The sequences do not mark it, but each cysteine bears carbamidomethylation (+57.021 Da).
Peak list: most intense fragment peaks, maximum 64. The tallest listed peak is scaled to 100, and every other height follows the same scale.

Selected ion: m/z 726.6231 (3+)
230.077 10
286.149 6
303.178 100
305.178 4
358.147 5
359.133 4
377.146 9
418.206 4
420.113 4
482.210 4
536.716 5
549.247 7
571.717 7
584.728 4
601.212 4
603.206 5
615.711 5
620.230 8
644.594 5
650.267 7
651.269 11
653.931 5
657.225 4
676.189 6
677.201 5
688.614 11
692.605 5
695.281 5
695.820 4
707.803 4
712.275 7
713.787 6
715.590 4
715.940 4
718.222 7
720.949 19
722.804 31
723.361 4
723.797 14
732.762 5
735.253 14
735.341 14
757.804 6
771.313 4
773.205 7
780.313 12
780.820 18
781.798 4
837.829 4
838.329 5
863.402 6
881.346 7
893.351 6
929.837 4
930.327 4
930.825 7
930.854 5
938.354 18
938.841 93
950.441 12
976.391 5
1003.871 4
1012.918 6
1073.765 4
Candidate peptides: unknown
Observed mass: 2176.847 Da

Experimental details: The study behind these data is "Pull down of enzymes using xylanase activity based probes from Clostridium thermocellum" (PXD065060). The analysed material came from Acetivibrio thermocellus DSM 2360. Sample details: strain: DSM 2360; material: secretome; medium: MTC medium with cellobiose. Enzymatic digestion was performed using trypsin. Source instrument: timsTOF HT.